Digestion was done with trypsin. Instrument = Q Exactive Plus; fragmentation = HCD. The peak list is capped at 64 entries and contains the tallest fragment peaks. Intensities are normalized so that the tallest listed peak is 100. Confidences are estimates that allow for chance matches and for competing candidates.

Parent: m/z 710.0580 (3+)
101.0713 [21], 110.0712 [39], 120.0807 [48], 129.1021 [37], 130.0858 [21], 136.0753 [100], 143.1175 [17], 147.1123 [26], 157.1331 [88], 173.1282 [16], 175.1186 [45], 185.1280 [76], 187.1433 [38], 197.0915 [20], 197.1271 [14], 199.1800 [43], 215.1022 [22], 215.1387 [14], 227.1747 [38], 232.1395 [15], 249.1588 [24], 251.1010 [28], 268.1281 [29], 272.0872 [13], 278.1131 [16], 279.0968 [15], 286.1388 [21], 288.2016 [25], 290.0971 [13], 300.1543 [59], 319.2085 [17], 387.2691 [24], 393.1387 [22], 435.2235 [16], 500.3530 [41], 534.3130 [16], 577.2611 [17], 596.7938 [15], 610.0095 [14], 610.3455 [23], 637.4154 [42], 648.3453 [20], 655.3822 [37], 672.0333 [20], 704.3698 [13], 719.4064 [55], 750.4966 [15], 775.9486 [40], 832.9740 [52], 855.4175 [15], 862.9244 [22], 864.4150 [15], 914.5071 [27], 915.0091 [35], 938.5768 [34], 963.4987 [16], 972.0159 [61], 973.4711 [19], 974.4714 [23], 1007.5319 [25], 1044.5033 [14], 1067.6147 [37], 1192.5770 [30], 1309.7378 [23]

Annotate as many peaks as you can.
- y(1), 175.1186
- y(2), 288.2016
- y(3), 387.2691
- y(4), 500.3530
- y(5), 637.4154
- y(5)^2, 319.2085
- y(6), 750.4966
- y(8), 938.5768
- y(9), 1067.6147
- y(9)^2, 534.3130
- y(10), 1309.7378
- y(10)^2, 655.3822
- y(11)^2, 719.4064
- y(12)^2, 775.9486
- b(2), 185.1280
- b(3), 300.1543
- y(15)-18^2, 963.4987
- b(8)-17, 1044.5033
- b(14)-17^2, 862.9244
- a(2), 157.1331
- precursor-17^3, 704.3698
- TL-28 internal, 187.1433
- TL-18 internal, 197.1271
- TL internal, 215.1387
- DY-28 internal, 251.1010
- DY internal, 279.0968
- Imm-Q, 101.0713
- Imm-H, 110.0712
- Imm-Y, 136.0753

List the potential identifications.
* LADYDIQK[+114.0429]ESTLHLVLR (90%)